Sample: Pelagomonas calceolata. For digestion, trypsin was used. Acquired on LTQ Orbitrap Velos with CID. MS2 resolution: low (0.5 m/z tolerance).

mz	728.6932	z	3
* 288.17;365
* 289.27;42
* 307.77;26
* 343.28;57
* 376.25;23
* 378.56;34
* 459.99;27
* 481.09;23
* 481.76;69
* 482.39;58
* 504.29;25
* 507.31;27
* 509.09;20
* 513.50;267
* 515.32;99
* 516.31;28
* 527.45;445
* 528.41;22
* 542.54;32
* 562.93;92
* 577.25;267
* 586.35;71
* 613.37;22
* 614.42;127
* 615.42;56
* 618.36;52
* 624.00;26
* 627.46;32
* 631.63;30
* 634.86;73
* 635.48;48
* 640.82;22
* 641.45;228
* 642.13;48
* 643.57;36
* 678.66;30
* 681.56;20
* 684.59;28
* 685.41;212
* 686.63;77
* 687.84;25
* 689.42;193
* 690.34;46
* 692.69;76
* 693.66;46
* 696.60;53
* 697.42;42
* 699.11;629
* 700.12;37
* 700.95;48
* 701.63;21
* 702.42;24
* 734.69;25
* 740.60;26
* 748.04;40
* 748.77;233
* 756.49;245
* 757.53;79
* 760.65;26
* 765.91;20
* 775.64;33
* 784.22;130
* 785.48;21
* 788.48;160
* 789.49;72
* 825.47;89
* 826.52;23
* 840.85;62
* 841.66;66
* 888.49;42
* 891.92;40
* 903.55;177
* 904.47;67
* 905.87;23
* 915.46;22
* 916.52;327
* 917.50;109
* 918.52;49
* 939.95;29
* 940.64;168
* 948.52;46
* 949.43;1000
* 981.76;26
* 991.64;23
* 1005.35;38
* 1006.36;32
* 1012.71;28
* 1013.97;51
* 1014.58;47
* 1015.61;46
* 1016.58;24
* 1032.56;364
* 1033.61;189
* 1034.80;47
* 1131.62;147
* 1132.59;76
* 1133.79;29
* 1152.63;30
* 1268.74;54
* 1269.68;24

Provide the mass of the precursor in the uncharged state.
By the relation M = (m/z − 1.00728) × 3, M is 2183.058 Da.

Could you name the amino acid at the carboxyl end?
Arginine, R.

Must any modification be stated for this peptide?
Yes. Modification entry: a TMT 6/10/11-plex tag on the N-terminus and carbamidomethylation on C8.

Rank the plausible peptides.
(+229.16)-GGGNVAAC(+57.02)HVEDVANTDIR
ID confidence: confident
Lower-ranked matches: none

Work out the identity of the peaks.
y2 (288.17); y4 (504.29); b4 (515.32); b4 isotope (516.31); b9²⁺ (527.45); b10²⁺ (577.25); b5 (614.42); b5 isotope (615.42); y5 (618.36); y11²⁺ (634.86); b11²⁺ (641.45); b6 (685.41); y6 (689.42); y6 isotope (690.34); b12²⁺ (699.11); b13²⁺ (748.77); b7 (756.49); b7 isotope (757.53); b14²⁺ (784.22); y7 (788.48); y7 isotope (789.49); y8 (903.55); y8 isotope (904.47); b8 (916.52); b8 isotope (917.50); y18²⁺ or b17²⁺ (949.43); y9 (1032.56); y9 isotope (1033.61); y10 (1131.62); y10 isotope (1132.59); b10 (1152.63); y11 (1268.74); y11 isotope (1269.68)

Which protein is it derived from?
EGF-like domain-containing protein (PECAL_6P09450, A0A8J2T2U4), residues 311 to 329.

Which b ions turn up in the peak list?
b4, b5, b6, b7, b8, b9, b10, b11, b12, b13 and b14.

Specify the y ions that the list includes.
y2, y4, y5, y6, y7, y8, y9, y10 and y11.